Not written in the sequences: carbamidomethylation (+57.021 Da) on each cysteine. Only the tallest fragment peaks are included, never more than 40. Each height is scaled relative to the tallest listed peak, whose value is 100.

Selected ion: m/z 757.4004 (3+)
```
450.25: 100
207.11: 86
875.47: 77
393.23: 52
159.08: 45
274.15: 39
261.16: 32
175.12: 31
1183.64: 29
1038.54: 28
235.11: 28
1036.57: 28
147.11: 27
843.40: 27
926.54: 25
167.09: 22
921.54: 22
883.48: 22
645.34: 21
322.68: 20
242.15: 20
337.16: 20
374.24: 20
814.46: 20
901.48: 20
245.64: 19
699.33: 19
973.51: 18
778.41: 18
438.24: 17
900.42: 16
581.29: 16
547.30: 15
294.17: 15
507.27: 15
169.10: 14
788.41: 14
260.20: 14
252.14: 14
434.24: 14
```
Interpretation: HAALPPLGSEFDYSGLQIIKN, high, 85%; else another sequence or form, very low, 15%
Modified residues: none
Chemical formula: C104H160N26O31
Calculated monoisotopic mass: 2269.1743 Da
Error: +2.2 ppm
Bonds covered: 6 of 20
Peptide ends: one end was not made by the enzyme
Stretches of unproven order: H1-L4, L7-E10, F11-I18, K20-N21
Matched peaks: 393.23 [b4] | 261.16 [y2] | 374.24 [y3] | 245.64 [b5(2+)] | 973.51 [b10] | 294.17 [b6(2+)]

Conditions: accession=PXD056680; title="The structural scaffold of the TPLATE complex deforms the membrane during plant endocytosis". Sample from Arabidopsis thaliana. Purified TPLATE complex crosslinked with DSSO in solution, reduced, alkylated, Trypsin/LysC digested; nanoLC on 50 cm μPAC C18 column, Orbitrap Fusion Lumos data-dependent acquisition with stepped HCD. Enzyme: trypsin.